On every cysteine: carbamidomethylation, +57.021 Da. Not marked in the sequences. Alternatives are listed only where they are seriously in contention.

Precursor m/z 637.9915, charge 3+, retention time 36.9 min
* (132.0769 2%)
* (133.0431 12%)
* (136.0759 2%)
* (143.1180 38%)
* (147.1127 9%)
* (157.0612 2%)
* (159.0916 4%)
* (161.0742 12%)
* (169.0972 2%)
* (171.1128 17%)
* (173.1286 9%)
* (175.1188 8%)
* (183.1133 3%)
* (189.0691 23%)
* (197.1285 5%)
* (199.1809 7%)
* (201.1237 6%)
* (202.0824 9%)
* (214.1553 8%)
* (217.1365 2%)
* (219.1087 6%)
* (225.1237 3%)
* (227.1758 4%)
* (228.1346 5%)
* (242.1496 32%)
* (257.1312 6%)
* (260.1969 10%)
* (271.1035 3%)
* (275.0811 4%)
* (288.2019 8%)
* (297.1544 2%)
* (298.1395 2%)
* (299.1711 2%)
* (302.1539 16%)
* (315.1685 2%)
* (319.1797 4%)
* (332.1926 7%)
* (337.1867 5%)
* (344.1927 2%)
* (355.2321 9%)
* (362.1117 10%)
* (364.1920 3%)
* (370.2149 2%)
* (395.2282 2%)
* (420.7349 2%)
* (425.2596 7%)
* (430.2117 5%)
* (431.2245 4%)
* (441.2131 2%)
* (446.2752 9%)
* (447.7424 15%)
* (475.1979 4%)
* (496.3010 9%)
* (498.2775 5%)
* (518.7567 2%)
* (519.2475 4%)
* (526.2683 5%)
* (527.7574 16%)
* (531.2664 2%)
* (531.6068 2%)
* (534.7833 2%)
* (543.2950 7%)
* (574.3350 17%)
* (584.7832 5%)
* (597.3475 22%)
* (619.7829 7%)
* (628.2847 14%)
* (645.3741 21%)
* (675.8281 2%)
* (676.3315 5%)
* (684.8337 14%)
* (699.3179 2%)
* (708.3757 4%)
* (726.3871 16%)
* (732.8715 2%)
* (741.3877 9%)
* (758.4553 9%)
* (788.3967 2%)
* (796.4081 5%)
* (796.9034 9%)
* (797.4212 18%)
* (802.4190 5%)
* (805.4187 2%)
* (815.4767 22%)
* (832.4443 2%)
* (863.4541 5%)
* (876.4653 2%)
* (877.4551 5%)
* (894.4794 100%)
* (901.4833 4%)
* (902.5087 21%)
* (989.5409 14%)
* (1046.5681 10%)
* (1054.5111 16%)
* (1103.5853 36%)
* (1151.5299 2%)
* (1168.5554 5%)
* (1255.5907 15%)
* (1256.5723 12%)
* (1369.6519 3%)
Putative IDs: {"GMLQLLSNCPAETAHLR at M+1": "90%"}
Chemical formula: C80H135N25O25S2
Calculated mass: 1909.9502 Da
Share of listed intensity explained: 61%
Bonds covered: 15 of 16
From protein: Transformation/transcription domain-associated protein (TRRAP, Q9Y4A5)
Location: 312-328
Precursor neutral mass: 1910.953 Da (M+1 peak)
Order not fixed by the main ion series: G1-M2
Annotation: 133.0431: imm. C(cam), 161.0742: a2, 169.0972: internal PA, 173.1286: internal LS-CO, 175.1188: y1, 183.1133: internal LS-H2O, 189.0691: b2, 199.1809: internal LL-CO, 201.1237: internal LS, 202.0824: internal SN, 214.1553: internal LQ-CO, 227.1758: internal LL, 242.1496: internal LQ, 275.0811: internal NC, 288.2019: y2, 297.1544: internal LSN-H2O, 298.1395: internal PAE, 299.1711: y5(2+), 302.1539: b3, 315.1685: internal LSN, 355.2321: internal LQL, 362.1117: internal SNC, 425.2596: y3, 430.2117: b4, 447.7424: y8(2+), 475.1979: internal LSNC, 496.3010: y4, 518.7567: y9-H2O(2+), 519.2475: y9-NH3(2+), 526.2683: b5-NH3, 527.7574: y9(2+), 543.2950: b5, 584.7832: y10(2+), 597.3475: y5, 619.7829: y11-NH3(2+), 628.2847: y11(2+), 675.8281: y12-H2O(2+), 676.3315: y12-NH3(2+), 684.8337: y12(2+), 708.3757: y6-H2O, 726.3871: y6, 732.8715: y13-NH3(2+), 741.3877: y13(2+), 796.4081: y14-H2O(2+), 796.9034: y14-NH3(2+), 797.4212: y7, 805.4187: y14(2+), 876.4653: y8-H2O, 877.4551: y8-NH3, 894.4794: y8, 1054.5111: y9, 1151.5299: y10-NH3, 1168.5554: y10, 1255.5907: y11
Apparently also in the isolation window: GLGGSSGLAGAWLK/2 at m/z 637.35, with 147.1127: y1, 171.1128: b2, 228.1346: b3, 260.1969: y2, 446.2752: y3, 574.3350: y5, 645.3741: y6, 758.4553: y7, 815.4767: y8, 902.5087: y9, 989.5409: y10, 1046.5681: y11, 1103.5853: y12

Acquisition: The sample was taken from Homo sapiens. The sample: run type: fraction series; strain: Hep3B; material: cells; health: hepatocellular carcinoma; method: Q Exactive, data-dependent LC-MS/MS; fraction: fraction 15. Acquired with HCD fragmentation.